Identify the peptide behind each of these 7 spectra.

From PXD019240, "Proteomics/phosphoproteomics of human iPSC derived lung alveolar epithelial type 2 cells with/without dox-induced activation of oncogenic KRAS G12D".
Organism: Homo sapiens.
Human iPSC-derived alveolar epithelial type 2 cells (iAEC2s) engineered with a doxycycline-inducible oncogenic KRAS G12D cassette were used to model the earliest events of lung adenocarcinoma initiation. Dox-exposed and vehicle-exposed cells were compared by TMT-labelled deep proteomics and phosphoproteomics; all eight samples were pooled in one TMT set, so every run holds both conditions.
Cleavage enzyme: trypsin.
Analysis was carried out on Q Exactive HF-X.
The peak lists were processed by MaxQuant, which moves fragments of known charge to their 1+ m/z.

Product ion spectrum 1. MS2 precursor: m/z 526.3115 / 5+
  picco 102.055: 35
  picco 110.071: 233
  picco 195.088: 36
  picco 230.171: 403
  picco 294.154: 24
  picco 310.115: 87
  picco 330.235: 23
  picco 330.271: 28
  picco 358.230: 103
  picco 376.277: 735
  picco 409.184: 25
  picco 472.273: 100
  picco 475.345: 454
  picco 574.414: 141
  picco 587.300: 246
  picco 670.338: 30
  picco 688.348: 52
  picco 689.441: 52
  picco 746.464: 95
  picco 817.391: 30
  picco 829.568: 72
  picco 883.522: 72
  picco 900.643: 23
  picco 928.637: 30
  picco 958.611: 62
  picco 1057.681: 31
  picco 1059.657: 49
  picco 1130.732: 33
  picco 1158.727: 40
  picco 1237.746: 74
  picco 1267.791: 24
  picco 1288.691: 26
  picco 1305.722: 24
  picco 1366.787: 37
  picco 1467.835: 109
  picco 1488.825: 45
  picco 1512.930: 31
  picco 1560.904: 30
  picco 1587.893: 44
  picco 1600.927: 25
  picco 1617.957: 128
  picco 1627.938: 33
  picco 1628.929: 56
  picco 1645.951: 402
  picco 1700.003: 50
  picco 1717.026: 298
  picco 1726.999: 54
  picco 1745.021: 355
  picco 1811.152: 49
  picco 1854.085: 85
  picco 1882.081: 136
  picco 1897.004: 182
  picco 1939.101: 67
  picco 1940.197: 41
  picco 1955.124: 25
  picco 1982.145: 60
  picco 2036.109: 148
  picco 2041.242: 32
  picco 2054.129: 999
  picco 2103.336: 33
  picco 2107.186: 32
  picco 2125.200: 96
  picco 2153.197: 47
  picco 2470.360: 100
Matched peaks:
| m/z | ion |
|---|---|
| 376.277 | y1 +K[TMT6plex] |
| 475.345 | y2 +V |
| 574.414 | y3 +V |
| 689.441 | y4 +D |
| 746.464 | y5 +G |
| 883.522 | y6 +H |
| 1811.152 | y10 |
| 1940.197 | y11 +E |
| 2041.242 | y12 +T |
| 358.230 | b1 +[TMT6plex]-Q |
| 472.273 | b2 +N |
| 587.300 | b3 +D |
| 688.348 | b4 +T |
| 817.391 | b5 +E |
| 1288.691 | b7 +NK[TMT6plex] |
| 1645.951 | b8 +K[TMT6plex] |
| 1745.021 | b9 +V |
| 1882.081 | b10 +H |
| 1939.101 | b11 +G |
| 2054.129 | b12 +D |
| 2153.197 | b13 +V |
| 670.338 | b4-H2O |
| 1627.938 | b8-H2O |
| 1628.929 | b8-NH3 |
| 1726.999 | b9-H2O |
| 2036.109 | b12-H2O |
| 330.235 | a1 |
| 1617.957 | a8 |
| 1717.026 | a9 |
| 1854.085 | a10 |
| 2125.200 | a13 |
| 195.088 | int(HG) |
| 310.115 | int(HGD) |
| 409.184 | int(VHGD) |
| 829.568 | int(NK[TMT6plex]K[TMT6plex]) |
| 928.637 | int(NK[TMT6plex]K[TMT6plex]V) |
| 958.611 | int(ENK[TMT6plex]K[TMT6plex]) |
| 102.055 | immonium E |
| 110.071 | immonium H |
| 230.171 | whole tag |
Rank 1: [TMT6plex]-QNDTENK[TMT6plex]K[TMT6plex]VHGDVVK[TMT6plex] (0.99)
Modified residues: a TMT 6/10/11-plex tag on the N-terminus, a TMT 6/10/11-plex tag on K7, a TMT 6/10/11-plex tag on K8 and a TMT 6/10/11-plex tag on K15 | Explained intensity: 84% | Precursor neutral mass: 2626.521 Da | Stretches of unproven order: N6-K7

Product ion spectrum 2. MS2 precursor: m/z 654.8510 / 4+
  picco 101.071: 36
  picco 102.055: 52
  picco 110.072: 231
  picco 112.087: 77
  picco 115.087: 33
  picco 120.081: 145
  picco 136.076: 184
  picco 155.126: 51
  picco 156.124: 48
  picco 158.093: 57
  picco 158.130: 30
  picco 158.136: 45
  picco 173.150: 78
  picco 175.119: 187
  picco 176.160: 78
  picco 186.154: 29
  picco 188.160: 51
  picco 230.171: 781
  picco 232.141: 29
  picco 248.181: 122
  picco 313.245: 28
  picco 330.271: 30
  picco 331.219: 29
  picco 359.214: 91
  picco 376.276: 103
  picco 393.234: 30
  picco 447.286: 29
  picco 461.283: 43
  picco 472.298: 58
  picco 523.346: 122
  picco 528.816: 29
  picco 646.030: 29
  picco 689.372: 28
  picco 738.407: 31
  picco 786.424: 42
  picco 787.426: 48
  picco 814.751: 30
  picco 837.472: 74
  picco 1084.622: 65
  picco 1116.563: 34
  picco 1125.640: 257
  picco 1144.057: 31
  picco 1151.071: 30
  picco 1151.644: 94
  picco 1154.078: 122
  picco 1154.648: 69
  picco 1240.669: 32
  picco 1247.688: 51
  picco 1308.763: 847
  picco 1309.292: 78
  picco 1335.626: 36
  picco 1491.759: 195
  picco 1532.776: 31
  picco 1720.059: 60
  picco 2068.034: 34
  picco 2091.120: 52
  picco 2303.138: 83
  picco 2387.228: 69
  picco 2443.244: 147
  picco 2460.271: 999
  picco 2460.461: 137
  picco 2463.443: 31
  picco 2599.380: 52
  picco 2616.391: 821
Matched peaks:
| m/z | ion |
|---|---|
| 175.119 | y1 +R |
| 232.141 | y2 +G |
| 1125.640 | y7 |
| 1240.669 | y8 +D |
| 1532.776 | y10 +YE |
| 393.234 | b1 +[TMT6plex]-Y |
| 461.283 | b4 2+ +GNK[TMT6plex] |
| 1084.622 | b5 +Y |
| 1247.688 | b6 +Y |
| 1491.759 | b8 +ED |
| 2091.120 | b11 +NK[TMT6plex]Q |
| 158.093 | y1-NH3 |
| 2616.391 | parent |
| 101.071 | immonium Q |
| 102.055 | immonium E |
| 112.087 | immonium R-NH3 |
| 120.081 | immonium F |
| 136.076 | immonium Y |
| 230.171 | whole tag |
Rank 1: [TMT6plex]-YGNK[TMT6plex]YYEDNK[TMT6plex]QFFGR (0.99)
Modified residues: a TMT 6/10/11-plex tag on the N-terminus, a TMT 6/10/11-plex tag on K4 and a TMT 6/10/11-plex tag on K10 | Explained intensity: 41% | Precursor neutral mass: 2615.375 Da | Stretches of unproven order: G2-K4, N9-Q11

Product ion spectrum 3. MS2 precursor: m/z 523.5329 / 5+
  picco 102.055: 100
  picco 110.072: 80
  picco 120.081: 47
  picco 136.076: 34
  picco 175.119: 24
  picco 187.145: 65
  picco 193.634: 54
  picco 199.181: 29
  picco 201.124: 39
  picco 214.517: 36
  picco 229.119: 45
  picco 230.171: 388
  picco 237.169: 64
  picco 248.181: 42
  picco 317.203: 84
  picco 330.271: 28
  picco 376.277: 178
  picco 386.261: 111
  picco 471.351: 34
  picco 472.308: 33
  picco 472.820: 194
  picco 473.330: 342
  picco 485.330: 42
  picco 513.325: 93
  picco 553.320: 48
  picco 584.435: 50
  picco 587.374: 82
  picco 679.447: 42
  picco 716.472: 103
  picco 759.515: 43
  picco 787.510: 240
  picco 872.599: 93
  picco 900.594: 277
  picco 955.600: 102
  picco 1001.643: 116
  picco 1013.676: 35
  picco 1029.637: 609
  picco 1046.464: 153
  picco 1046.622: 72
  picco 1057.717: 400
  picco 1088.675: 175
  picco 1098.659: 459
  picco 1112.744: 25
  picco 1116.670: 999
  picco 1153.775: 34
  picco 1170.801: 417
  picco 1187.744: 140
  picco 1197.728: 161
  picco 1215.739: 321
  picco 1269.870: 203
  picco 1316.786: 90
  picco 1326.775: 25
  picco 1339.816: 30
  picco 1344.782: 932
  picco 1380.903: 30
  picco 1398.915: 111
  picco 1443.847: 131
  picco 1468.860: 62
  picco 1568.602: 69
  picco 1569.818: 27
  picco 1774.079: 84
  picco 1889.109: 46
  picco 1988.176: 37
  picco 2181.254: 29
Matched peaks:
| m/z | ion |
|---|---|
| 376.277 | y1 +K[TMT6plex] |
| 473.330 | y2 +P |
| 237.169 | y2 2+ |
| 587.374 | y3 +N |
| 472.820 | y4 2+ +K[TMT6plex] |
| 1057.717 | y5 +I |
| 1170.801 | y6 +L |
| 1269.870 | y7 +V |
| 1398.915 | y8 +E |
| 716.472 | b2 +[TMT6plex]-K[TMT6plex]E |
| 787.510 | b3 +A |
| 900.594 | b4 +L |
| 1029.637 | b5 +E |
| 1116.670 | b6 +S |
| 1215.739 | b7 +V |
| 1344.782 | b8 +E |
| 1443.847 | b9 +V |
| 1153.775 | y6-NH3 |
| 1380.903 | y8-H2O |
| 1098.659 | b6-H2O |
| 1197.728 | b7-H2O |
| 1326.775 | b8-H2O |
| 759.515 | a3 |
| 872.599 | a4 |
| 1001.643 | a5 |
| 1088.675 | a6 |
| 1187.744 | a7 |
| 1316.786 | a8 |
| 201.124 | int(VE-CO) |
| 229.119 | int(VE) |
| 471.351 | int(IK[TMT6plex]) |
| 472.308 | int(K[TMT6plex]N) |
| 584.435 | int(LIK[TMT6plex]) |
| 102.055 | immonium E |
| 230.171 | whole tag |
Rank 1: [TMT6plex]-K[TMT6plex]EALESVEVLIK[TMT6plex]NPK[TMT6plex] (0.99)
Modified residues: a TMT 6/10/11-plex tag on the N-terminus, a TMT 6/10/11-plex tag on K1, a TMT 6/10/11-plex tag on K12 and a TMT 6/10/11-plex tag on K15 | Explained intensity: 82% | Precursor neutral mass: 2612.628 Da | Stretches of unproven order: K1-E2

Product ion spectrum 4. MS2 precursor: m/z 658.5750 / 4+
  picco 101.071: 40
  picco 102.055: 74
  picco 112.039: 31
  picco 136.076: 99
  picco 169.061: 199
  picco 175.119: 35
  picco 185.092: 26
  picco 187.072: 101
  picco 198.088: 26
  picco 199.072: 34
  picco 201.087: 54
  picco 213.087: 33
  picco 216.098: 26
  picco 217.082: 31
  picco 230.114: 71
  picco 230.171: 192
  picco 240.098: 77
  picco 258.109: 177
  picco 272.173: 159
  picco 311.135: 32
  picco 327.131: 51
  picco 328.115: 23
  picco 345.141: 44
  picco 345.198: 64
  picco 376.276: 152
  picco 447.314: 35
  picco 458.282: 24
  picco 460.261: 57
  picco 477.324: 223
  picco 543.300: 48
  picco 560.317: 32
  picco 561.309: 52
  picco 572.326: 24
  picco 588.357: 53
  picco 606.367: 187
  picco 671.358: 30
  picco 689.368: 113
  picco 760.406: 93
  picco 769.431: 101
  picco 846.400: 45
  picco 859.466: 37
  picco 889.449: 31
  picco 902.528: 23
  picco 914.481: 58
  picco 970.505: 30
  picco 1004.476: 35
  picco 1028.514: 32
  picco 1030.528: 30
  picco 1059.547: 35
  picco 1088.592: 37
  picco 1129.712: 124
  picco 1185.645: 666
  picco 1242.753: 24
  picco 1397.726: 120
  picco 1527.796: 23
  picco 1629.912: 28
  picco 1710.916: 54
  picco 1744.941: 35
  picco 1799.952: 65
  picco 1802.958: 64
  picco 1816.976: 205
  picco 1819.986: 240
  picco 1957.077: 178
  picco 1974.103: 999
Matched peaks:
| m/z | ion |
|---|---|
| 175.119 | y1 +R |
| 272.173 | y2 +P |
| 902.528 | y6 |
| 1088.592 | y8 +GE |
| 1185.645 | y9 +P |
| 1397.726 | y11 +PD |
| 460.261 | b2 +[TMT6plex]-TE |
| 561.309 | b3 +T |
| 689.368 | b4 +Q |
| 760.406 | b5 +A |
| 889.449 | b6 +E |
| 1004.476 | b7 +D |
| 543.300 | b3-H2O |
| 671.358 | b4-H2O |
| 101.071 | immonium Q |
| 102.055 | immonium E |
| 230.171 | whole tag |
Rank 1: [TMT6plex]-TETQAEDTEPDPGESK[TMT6plex]GEPR (0.99)
Modified residues: a TMT 6/10/11-plex tag on the N-terminus and a TMT 6/10/11-plex tag on K16 | Explained intensity: 29% | Precursor neutral mass: 2630.271 Da | Stretches of unproven order: T1-E2, T8-E9, P10-D11, G13-E14, S15-E18

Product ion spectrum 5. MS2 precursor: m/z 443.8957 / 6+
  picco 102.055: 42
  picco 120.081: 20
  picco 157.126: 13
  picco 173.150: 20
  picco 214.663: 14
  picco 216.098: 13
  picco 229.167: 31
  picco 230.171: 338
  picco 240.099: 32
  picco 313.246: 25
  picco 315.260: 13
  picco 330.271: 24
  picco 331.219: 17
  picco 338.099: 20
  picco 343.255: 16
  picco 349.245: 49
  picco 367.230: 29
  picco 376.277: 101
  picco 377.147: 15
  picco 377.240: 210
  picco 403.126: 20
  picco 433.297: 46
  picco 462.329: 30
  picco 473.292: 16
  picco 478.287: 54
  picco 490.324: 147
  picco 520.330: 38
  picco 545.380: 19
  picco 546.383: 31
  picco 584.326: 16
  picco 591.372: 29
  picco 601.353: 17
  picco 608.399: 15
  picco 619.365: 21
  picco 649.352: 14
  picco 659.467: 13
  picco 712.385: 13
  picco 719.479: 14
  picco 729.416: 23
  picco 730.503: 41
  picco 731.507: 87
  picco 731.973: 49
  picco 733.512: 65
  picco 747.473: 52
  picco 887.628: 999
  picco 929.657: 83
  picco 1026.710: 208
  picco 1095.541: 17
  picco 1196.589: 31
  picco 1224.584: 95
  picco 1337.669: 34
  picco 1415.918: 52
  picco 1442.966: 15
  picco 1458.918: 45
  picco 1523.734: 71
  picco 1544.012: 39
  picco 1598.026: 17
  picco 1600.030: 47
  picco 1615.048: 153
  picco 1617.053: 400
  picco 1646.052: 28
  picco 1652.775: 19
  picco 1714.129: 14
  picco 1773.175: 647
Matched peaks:
| m/z | ion |
|---|---|
| 376.277 | y1 +K[TMT6plex] |
| 433.297 | y2 +G |
| 520.330 | y3 +S |
| 591.372 | y4 +A |
| 367.230 | b1 +[TMT6plex]-H |
| 1095.541 | b7 |
| 1224.584 | b8 +E |
| 1337.669 | b9 +L |
| 1523.734 | b11 +AD |
| 1652.775 | b12 +E |
| 1196.589 | a8 |
| 102.055 | immonium E |
| 230.171 | whole tag |
Rank 1: [TMT6plex]-HAEQERDELADEITNSASGK[TMT6plex] (0.90)
Modified residues: a TMT 6/10/11-plex tag on the N-terminus and a TMT 6/10/11-plex tag on K20 | Explained intensity: 18% | Precursor neutral mass: 2657.331 Da | Stretches of unproven order: A2-D7, A10-D11, I13-S16

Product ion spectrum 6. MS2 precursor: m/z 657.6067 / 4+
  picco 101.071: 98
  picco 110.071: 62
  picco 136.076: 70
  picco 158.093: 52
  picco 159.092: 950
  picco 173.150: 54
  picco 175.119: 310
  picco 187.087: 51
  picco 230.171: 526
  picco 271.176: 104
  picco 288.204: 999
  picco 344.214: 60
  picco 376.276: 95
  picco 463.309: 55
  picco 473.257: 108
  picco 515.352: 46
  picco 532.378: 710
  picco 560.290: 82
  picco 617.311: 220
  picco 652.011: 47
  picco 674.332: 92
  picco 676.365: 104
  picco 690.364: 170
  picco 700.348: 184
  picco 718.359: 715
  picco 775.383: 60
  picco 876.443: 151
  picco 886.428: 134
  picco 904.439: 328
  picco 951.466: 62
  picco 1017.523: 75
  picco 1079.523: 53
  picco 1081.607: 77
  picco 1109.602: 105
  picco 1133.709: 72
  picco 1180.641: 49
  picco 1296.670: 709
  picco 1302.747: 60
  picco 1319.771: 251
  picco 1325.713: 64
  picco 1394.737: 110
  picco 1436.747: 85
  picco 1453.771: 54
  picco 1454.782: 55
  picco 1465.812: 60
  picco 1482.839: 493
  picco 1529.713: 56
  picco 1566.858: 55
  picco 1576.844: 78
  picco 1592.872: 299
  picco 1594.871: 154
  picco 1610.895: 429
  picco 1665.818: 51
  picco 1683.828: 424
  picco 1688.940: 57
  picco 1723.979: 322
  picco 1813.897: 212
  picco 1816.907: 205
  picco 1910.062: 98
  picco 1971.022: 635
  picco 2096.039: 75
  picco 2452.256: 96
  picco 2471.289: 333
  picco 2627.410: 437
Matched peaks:
| m/z | ion |
|---|---|
| 175.119 | y1 +R |
| 532.378 | y2 +K[TMT6plex] |
| 1133.709 | y5 +EK[TMT6plex]D |
| 1319.771 | y7 +GE |
| 1482.839 | y8 +Y |
| 1610.895 | y9 +Q |
| 1723.979 | y10 +I |
| 1910.062 | y11 +W |
| 344.214 | b1 +[TMT6plex]-N |
| 473.257 | b2 +E |
| 560.290 | b3 +S |
| 617.311 | b4 +G |
| 718.359 | b5 +T |
| 904.439 | b6 +W |
| 1017.523 | b7 +I |
| 2096.039 | b14 |
| 158.093 | y1-NH3 |
| 515.352 | y2-NH3 |
| 1302.747 | y7-NH3 |
| 1465.812 | y8-NH3 |
| 1592.872 | y9-H2O |
| 700.348 | b5-H2O |
| 886.428 | b6-H2O |
| 690.364 | a5 |
| 876.443 | a6 |
| 2627.410 | parent |
| 101.071 | immonium Q |
| 136.076 | immonium Y |
| 159.092 | immonium W |
| 230.171 | whole tag |
Rank 1: [TMT6plex]-NESGTWIQYGEEK[TMT6plex]DK[TMT6plex]R (0.99)
Modified residues: a TMT 6/10/11-plex tag on the N-terminus, a TMT 6/10/11-plex tag on K13 and a TMT 6/10/11-plex tag on K15 | Explained intensity: 58% | Precursor neutral mass: 2626.398 Da | Stretches of unproven order: G10-E11, E12-D14

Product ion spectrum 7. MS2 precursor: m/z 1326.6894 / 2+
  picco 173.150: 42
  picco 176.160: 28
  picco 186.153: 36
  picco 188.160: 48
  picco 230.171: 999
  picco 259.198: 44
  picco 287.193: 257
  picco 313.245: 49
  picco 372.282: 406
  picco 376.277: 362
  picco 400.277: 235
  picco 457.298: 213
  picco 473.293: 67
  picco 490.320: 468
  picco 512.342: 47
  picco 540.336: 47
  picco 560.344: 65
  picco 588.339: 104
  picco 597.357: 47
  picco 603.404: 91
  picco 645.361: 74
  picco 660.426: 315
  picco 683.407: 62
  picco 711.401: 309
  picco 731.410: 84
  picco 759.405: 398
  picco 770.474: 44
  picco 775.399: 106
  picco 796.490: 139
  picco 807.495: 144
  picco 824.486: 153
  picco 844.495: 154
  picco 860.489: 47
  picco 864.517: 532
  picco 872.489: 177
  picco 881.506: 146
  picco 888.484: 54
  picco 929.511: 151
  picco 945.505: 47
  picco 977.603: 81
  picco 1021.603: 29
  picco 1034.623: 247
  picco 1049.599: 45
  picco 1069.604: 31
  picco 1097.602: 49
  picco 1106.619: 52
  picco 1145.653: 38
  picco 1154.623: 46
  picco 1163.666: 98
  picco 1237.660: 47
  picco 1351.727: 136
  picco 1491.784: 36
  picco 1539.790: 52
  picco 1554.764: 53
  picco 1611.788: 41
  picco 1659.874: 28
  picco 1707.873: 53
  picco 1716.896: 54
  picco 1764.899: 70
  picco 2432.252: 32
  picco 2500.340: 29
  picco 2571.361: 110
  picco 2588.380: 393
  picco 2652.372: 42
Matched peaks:
| m/z | ion |
|---|---|
| 376.277 | y1 +K[TMT6plex] |
| 490.320 | y2 +N |
| 603.404 | y3 +I |
| 660.426 | y4 +G |
| 807.495 | y5 +F |
| 864.517 | y6 +G |
| 977.603 | y7 +I |
| 1034.623 | y8 +G |
| 1163.666 | y9 +E |
| 1351.727 | y11 +GM |
| 287.193 | b1 +[TMT6plex]-G |
| 400.277 | b2 +I |
| 457.298 | b3 +G |
| 588.339 | b4 +M |
| 645.361 | b5 +G |
| 759.405 | b6 +N |
| 872.489 | b7 +I |
| 929.511 | b8 +G |
| 1097.602 | b10 +PA |
| 1154.623 | b11 +G |
| 473.293 | y2-NH3 |
| 1145.653 | y9-H2O |
| 1491.784 | y13-CH4SO |
| 1659.874 | y15-CH4SO |
| 1716.896 | y16-CH4SO |
| 1237.660 | b12-CH4SO |
| 1554.764 | b15-CH4SO |
| 1611.788 | b16-CH4SO |
| 259.198 | a1 |
| 372.282 | a2 |
| 560.344 | a4 |
| 731.410 | a6 |
| 844.495 | a7 |
| 1069.604 | a10 |
| 2652.372 | parent |
| 230.171 | whole tag |
Rank 1: [TMT6plex]-GIGMGNIGPAGM[Oxidation]GMEGIGFGINK[TMT6plex] (0.98)
Modified residues: a TMT 6/10/11-plex tag on the N-terminus, oxidation on M12 and a TMT 6/10/11-plex tag on K23 | Explained intensity: 73% | Precursor neutral mass: 2651.364 Da | Stretches of unproven order: P9-A10, G13-M14